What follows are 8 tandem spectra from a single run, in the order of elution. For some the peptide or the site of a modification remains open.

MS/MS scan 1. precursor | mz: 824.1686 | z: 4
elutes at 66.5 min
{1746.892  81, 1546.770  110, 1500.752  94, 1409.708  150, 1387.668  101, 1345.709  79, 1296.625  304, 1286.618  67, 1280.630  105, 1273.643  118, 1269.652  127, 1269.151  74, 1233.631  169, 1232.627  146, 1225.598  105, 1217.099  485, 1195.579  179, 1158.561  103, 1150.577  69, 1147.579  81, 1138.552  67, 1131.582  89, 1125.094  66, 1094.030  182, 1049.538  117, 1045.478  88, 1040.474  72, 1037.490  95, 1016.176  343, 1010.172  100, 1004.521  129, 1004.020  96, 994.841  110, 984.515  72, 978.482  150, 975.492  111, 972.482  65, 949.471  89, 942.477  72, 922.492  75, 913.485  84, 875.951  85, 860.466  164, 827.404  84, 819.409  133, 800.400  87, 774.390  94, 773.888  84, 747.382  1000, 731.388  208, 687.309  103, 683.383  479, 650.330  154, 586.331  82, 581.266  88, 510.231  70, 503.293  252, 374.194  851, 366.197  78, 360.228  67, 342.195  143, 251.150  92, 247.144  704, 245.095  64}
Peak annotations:
- 245.10: internal PM(ox)
- 247.14: b2
- 251.15: internal LH
- 342.20: y6-64^2
- 360.23: b3
- 374.19: y6^2
- 503.29: y4
- 586.33: y5-64
- 650.33: y5
- 683.38: y6-64
- 747.38: y6
- 773.89: y13^2
- 774.39: y13^2 iso1
- 819.41: precursor-18^4
- 827.40: b8
- 860.47: y7
- 913.49: y16-18^2
- 922.49: y16^2
- 942.48: b17^2
- 949.47: y25^3
- 975.49: y8
- 978.48: y26^3
- 1004.02: y17^2
- 1004.52: y17^2 iso1
- 1016.18: y27^3
- 1045.48: b10
- 1049.54: b19^2
- 1131.58: y10-64
- 1138.55: y9
- 1150.58: b21-18^2
- 1158.56: b11
- 1195.58: y10
- 1217.10: b22^2
- 1232.63: y11-64
- 1233.63: y21^2
- 1269.15: y22^2
- 1269.65: y22^2 iso1
- 1273.64: b23^2
- 1286.62: b12
- 1296.63: y11
- 1345.71: y12-64
- 1409.71: y12
- 1546.77: y13
- 1746.89: b16
Possible sequences: {"FVLSN(deam)GHASMLQYALLHLTGYDLPM(ox)SQLR with an M+1 precursor": "90%"}
PTMs: deamidation on N5 and oxidation on M25
Monoisotopic mass: 3291.6420 Da
Backbone bonds with an ion: 19 of 28

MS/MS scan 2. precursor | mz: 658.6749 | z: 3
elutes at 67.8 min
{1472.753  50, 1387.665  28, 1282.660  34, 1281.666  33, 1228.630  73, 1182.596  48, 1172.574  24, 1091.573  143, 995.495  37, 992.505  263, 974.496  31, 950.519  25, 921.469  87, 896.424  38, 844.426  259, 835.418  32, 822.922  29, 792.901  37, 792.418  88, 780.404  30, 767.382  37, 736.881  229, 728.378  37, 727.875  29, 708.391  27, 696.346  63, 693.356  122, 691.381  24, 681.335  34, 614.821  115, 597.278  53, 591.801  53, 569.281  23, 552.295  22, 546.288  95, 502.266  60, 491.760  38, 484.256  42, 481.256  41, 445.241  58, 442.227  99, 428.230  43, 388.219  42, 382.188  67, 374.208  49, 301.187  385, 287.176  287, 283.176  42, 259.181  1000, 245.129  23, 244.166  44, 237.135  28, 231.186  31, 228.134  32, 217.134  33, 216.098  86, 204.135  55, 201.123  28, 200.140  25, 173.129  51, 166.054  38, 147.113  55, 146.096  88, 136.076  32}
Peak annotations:
- 146.10: a1
- 147.11: y1
- 173.13: internal LS-28
- 201.12: internal LS
- 204.14: y2
- 216.10: internal SQ
- 217.13: internal PF-28
- 237.14: internal HV
- 245.13: internal PF
- 259.18: a2
- 283.18: y3-18
- 287.18: b2
- 301.19: y3
- 374.21: b3
- 382.19: internal PFH
- 388.22: y4
- 442.23: b7^2
- 445.24: y5
- 481.26: internal PFHV
- 484.26: b4-18
- 491.76: b8^2
- 502.27: b4
- 546.29: y6
- 552.30: internal PFHVA
- 591.80: b10^2
- 614.82: y12^2
- 681.34: internal PFHVAE
- 693.36: y7
- 727.88: y14-18^2
- 728.38: b6-18
- 736.88: y14^2
- 792.42: y8
- 835.42: y16-18^2
- 844.43: y16^2
- 921.47: y9
- 974.50: y10-18
- 992.51: y10
- 1091.57: y11
- 1182.60: b10
- 1228.63: y12
- 1281.67: b11
- 1282.66: b11 iso1
- 1472.75: y14
Possible sequences: {"(+26)-FLSQPFHVAEVFTGSPGK": "75%", "something else": "25%"}

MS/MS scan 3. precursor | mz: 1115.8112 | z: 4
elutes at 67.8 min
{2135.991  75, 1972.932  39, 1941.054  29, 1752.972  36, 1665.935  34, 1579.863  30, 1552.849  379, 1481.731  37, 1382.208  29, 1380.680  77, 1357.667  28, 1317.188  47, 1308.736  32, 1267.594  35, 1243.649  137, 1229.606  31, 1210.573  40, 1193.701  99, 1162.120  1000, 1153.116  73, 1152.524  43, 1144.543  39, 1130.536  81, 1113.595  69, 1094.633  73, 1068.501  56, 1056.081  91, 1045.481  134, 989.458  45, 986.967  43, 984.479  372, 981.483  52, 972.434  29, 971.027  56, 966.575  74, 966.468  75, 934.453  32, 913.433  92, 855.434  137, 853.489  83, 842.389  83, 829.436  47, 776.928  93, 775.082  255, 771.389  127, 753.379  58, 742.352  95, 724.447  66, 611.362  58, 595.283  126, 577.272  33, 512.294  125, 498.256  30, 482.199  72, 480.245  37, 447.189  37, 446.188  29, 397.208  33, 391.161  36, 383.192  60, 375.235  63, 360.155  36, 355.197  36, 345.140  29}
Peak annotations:
- 345.14: internal TNE
- 360.16: internal PFD
- 375.24: y3
- 383.19: internal PN(deam)GI
- 391.16: internal NEF
- 397.21: internal PEGL
- 446.19: internal TTNE
- 482.20: b4
- 498.26: internal PEGLT
- 512.29: y4
- 577.27: b5-18
- 595.28: b5
- 611.36: y5
- 724.45: y6
- 742.35: b6
- 775.08: y21^3
- 776.93: y13^2
- 829.44: y22^3
- 853.49: y7
- 855.43: b7
- 913.43: b16^2
- 966.47: b8-18
- 966.58: y8
- 971.03: y17^2
- 984.48: b8
- 986.97: b17^2
- 1056.08: y19^2
- 1068.50: b18^2
- 1094.63: y9
- 1113.60: y20^2
- 1153.12: y21-18^2
- 1162.12: y21^2
- 1193.70: y10
- 1210.57: b10
- 1243.65: y22^2
- 1267.59: b11
- 1308.74: y11
- 1317.19: y23^2
- 1380.68: b12
- 1481.73: b13
- 1552.85: y13
- 1665.94: y14
- 1752.97: y15
- 1941.05: y17
- 1972.93: b17
- 2135.99: b18
Possible sequences: {"ESHQIFLEPEGLTTNEFYPN(deam)GISTSLPFDVQLELVHSIR with an M+2 precursor": "90%"}
PTMs: deamidation on N20
Monoisotopic mass: 4457.2067 Da
Backbone bonds with an ion: 27 of 38

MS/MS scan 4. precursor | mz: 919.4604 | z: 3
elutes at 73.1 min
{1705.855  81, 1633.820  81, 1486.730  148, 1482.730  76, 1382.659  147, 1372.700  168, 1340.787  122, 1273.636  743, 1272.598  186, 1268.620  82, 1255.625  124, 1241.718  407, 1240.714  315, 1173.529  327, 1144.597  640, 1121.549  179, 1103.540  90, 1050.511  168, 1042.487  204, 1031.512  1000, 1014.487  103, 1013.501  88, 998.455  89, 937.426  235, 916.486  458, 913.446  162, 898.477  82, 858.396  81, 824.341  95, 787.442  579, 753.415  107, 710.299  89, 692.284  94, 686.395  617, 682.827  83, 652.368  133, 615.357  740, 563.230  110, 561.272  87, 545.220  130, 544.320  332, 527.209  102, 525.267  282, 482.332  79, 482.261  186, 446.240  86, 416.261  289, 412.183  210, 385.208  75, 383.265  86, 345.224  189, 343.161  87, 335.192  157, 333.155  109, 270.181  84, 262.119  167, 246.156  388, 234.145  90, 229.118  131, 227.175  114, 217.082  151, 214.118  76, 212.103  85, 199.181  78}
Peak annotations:
- 199.18: internal II-28
- 214.12: internal NV
- 217.08: b2
- 227.18: internal II
- 229.12: internal VE
- 246.16: y2
- 262.12: internal FN
- 333.16: internal AFN
- 343.16: internal NVE
- 345.22: y3
- 416.26: y4
- 446.24: internal IAFN
- 544.32: y5
- 545.22: b6-18
- 563.23: b6
- 615.36: y6
- 686.40: y7
- 692.28: b7-18
- 710.30: b7
- 787.44: y8
- 824.34: b9
- 898.48: y9-18
- 916.49: y9
- 937.43: b10
- 1013.50: y10-18
- 1014.49: y10-17
- 1031.51: y10
- 1050.51: b11
- 1103.54: b12-18
- 1121.55: b12
- 1144.60: y11
- 1255.63: y12-18
- 1268.62: b13
- 1273.64: y12
- 1372.70: y13
- 1382.66: b14
- 1633.82: y15
- 1705.86: b17-18
Possible sequences: {"TDSTSAFGGIIAFNVELDETAAQAVAR with an M+2 precursor": "99%"}
PTMs: none
Monoisotopic mass: 2753.3508 Da
Backbone bonds with an ion: 20 of 26

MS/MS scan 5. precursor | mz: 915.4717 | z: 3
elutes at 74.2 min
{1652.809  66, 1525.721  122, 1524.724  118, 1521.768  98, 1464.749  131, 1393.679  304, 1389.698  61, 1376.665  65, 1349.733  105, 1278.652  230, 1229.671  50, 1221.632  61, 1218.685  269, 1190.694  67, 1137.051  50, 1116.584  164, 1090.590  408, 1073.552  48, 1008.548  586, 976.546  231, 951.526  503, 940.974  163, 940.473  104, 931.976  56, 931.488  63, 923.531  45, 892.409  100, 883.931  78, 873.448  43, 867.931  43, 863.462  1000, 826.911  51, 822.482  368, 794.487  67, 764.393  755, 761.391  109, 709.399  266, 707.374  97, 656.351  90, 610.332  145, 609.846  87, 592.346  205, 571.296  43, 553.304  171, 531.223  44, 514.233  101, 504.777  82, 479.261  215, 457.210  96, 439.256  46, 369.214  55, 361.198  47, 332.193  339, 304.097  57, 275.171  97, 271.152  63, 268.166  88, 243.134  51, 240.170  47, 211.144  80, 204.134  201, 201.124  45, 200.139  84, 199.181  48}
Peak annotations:
- 204.13: y2
- 211.14: internal PI
- 243.13: internal IE
- 268.17: internal GPL
- 271.15: b3
- 275.17: y3
- 304.10: internal MDG
- 332.19: y4
- 439.26: internal PIEV
- 457.21: internal PLMD
- 479.26: y5
- 504.78: b10^2
- 514.23: internal PLMDG
- 553.30: b11^2
- 592.35: y6
- 609.85: b12^2
- 610.33: b6
- 707.37: y7
- 709.40: b7
- 761.39: b15^2
- 764.39: y8
- 794.49: a8
- 822.48: b8
- 826.91: b16^2
- 863.46: y9
- 867.93: y17^2
- 883.93: b17^2
- 923.53: a9
- 940.47: b18^2
- 940.97: b18^2 iso1
- 951.53: b9
- 976.55: y10
- 1008.55: b10
- 1090.59: y11
- 1190.69: a12
- 1218.69: b12
- 1221.63: y12
- 1278.65: y13
- 1349.73: b13
- 1393.68: y14
- 1464.75: b14
- 1521.77: b15
- 1524.72: y15
- 1525.72: y15 iso1
- 1652.81: b16
Possible sequences: {"GGRPIEVIEGPLMDGMNIVGDLFGAGK with an M+2 precursor": "99%"}
PTMs: none
Monoisotopic mass: 2741.3881 Da
Backbone bonds with an ion: 21 of 26

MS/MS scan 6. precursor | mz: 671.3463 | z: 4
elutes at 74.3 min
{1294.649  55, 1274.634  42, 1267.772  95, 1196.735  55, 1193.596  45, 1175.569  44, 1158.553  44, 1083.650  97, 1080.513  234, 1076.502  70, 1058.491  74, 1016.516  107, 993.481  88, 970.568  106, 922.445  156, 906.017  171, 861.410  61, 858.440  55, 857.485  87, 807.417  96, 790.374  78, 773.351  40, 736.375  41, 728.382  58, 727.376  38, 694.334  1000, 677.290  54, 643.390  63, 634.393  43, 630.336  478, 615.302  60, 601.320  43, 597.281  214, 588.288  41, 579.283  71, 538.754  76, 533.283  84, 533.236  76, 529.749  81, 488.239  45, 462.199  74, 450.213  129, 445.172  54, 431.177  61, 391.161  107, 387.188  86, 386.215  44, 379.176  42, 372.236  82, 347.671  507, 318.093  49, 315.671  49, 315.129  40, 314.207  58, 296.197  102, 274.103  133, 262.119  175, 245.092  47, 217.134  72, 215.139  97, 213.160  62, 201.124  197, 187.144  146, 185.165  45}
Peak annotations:
- 185.17: internal VL-28
- 187.14: internal LT-28
- 201.12: internal TV
- 213.16: internal VL
- 215.14: internal LT
- 245.09: b2-17
- 262.12: b2
- 274.10: internal SAD
- 296.20: internal VLT-18
- 314.21: internal VLT
- 315.13: internal NEA
- 315.67: y6-64^2
- 347.67: y6^2
- 379.18: y3
- 386.22: y4-64
- 387.19: internal ISAD
- 391.16: b3
- 445.17: b4-17
- 450.21: y4
- 462.20: b4
- 488.24: y9-18^2
- 533.24: b5
- 533.28: y5-64
- 597.28: y5
- 630.34: y6-64
- 677.29: b7
- 694.33: y6
- 773.35: b8-17
- 790.37: b8
- 807.42: y7
- 861.41: b9
- 922.45: y8
- 993.48: y9
- 1016.52: y10-64
- 1058.49: b11-18
- 1076.50: b11
- 1080.51: y10
- 1158.55: b12-17
- 1175.57: b12
- 1193.60: y11
- 1274.63: b13
- 1294.65: y12
Possible sequences: {"FNEAASGLANTVVLTISADLPFAM(ox)GR with an M+1 precursor": "99%"}
PTMs: oxidation on M24
Monoisotopic mass: 2680.3531 Da
Backbone bonds with an ion: 20 of 25

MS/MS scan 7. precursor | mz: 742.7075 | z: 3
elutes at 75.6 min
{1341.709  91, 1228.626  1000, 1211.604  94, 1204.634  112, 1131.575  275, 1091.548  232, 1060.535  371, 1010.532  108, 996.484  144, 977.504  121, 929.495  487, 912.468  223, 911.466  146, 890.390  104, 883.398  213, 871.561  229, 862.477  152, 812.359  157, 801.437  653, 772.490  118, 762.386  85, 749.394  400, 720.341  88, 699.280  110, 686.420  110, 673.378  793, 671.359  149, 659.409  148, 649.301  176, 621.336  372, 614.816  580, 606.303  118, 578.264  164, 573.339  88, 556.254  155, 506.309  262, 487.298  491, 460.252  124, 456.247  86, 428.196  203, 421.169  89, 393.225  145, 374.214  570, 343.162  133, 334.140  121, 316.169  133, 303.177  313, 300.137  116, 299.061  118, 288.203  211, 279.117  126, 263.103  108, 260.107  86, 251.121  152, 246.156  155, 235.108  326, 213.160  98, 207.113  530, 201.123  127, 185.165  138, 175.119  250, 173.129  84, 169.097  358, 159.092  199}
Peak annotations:
- 159.09: imm(W)
- 169.10: internal PA
- 175.12: y1
- 207.11: a2
- 235.11: b2
- 246.16: y2
- 251.12: internal FM-28
- 260.11: internal MQ
- 263.10: internal DF
- 279.12: internal FM
- 300.14: internal PAM
- 303.18: y3
- 316.17: internal MLA
- 334.14: internal ADF
- 374.21: y4
- 421.17: b4
- 428.20: internal PAMQ
- 487.30: y5
- 556.25: internal PAMQQ
- 606.30: y11-17^2
- 614.82: y11^2
- 671.36: y12^2
- 673.38: y6
- 699.28: b6
- 801.44: y7
- 812.36: b7
- 883.40: b8
- 912.47: y8-17
- 929.50: y8
- 996.48: b9
- 1060.54: y9
- 1131.58: y10
- 1211.60: y11-17
- 1228.63: y11
- 1341.71: y12
Possible sequences: {"AYADFMLALPAMQQWIAGAR with an M+2 precursor": "99%"}
PTMs: none
Monoisotopic mass: 2223.0969 Da
Backbone bonds with an ion: 16 of 19

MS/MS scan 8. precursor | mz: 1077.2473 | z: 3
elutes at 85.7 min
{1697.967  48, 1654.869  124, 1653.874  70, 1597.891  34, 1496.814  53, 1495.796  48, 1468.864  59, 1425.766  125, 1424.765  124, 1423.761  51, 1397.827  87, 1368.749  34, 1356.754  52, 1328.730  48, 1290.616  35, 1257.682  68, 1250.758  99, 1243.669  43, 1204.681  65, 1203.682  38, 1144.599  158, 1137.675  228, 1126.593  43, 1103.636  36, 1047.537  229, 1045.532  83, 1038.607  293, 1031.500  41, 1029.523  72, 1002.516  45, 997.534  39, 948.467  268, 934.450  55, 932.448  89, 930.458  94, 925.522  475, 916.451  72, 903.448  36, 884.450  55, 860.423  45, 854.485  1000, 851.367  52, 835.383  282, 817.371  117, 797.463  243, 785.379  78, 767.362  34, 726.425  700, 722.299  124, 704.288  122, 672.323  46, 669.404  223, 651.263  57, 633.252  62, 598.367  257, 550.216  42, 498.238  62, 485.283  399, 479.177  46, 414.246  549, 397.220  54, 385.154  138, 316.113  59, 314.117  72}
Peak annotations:
- 316.11: internal DEA
- 397.22: y4-17
- 414.25: y4
- 479.18: b4
- 485.28: y5
- 550.22: b5
- 598.37: y6
- 633.25: b6-18
- 651.26: b6
- 669.40: y7
- 704.29: b7-18
- 722.30: b7
- 726.43: y8
- 797.46: y9
- 817.37: b8-18
- 835.38: b8
- 854.49: y10
- 925.52: y11
- 930.46: b9-18
- 948.47: b9
- 1029.52: b10-18
- 1038.61: y12
- 1047.54: b10
- 1137.68: y13
- 1250.76: y14
- 1290.62: b13
- 1397.83: y15
- 1468.86: y16
- 1697.97: y18
Possible sequences: {"AYDEATALLVGDALQTQAFIVLAGAGAIAPAAR with an M+1 precursor": "99%"}
PTMs: none
Monoisotopic mass: 3227.7190 Da
Backbone bonds with an ion: 22 of 32

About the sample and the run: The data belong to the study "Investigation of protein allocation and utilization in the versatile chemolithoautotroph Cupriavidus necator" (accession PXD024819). The sample was taken from Cupriavidus necator H16. Recorded for this sample: strain: H16 (DSM 428); genome: GCA_000009285.2; material: whole cells; setting: chemostat steady state; medium: minimal medium, ammonium limitation (fructose carbon source); dilution rate: 0.25 per hour. The protein sample was treated with trypsin for digestion. Peptides were fragmented with HCD and the spectra were recorded on Q Exactive HF.